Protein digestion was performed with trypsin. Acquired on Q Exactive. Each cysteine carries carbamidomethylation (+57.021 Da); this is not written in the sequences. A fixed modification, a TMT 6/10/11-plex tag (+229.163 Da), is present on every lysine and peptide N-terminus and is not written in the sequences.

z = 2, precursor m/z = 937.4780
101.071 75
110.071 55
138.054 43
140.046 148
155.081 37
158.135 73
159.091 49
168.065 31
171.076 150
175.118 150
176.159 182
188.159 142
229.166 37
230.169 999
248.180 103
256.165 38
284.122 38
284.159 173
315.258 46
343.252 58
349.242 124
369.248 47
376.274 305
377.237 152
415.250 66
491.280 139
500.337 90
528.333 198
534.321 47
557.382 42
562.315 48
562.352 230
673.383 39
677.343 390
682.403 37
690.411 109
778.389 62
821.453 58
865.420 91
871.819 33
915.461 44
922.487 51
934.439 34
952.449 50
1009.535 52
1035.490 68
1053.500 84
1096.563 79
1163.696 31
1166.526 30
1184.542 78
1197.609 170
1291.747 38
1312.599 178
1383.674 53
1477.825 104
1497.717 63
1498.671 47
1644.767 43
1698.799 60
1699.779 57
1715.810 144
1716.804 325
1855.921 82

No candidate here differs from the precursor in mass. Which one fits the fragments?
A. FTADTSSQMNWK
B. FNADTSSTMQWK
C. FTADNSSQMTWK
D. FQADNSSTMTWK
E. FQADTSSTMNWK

Option: B; peptide: FNADTSSTMQWK. The number of matched b and y ions is 6 for A, 20 for B, 12 for C, 6 for D and 6 for E.

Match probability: 0.99
Peak labels: y(1) = 376.274, y(2) = 562.352, y(3) = 690.411, y(4) = 821.453, y(6) = 1009.535, y(7) = 1096.563, y(8) = 1197.609, y(10) = 1383.674, y(11) = 1497.717, b(1) = 377.237, b(2) = 491.280, b(3) = 562.315, b(4) = 677.343, b(5) = 778.389, b(6) = 865.420, b(7) = 952.449, b(8) = 1053.500, b(9) = 1184.542, b(10) = 1312.599, b(11) = 1498.671, y(3)-NH3 = 673.383, b(7)-H2O = 934.439, b(8)-H2O = 1035.490, b(9)-H2O = 1166.526, a(1) = 349.242, a(3) = 534.321, imm(Q) = 101.071, imm(W) = 159.091, intact tag = 230.169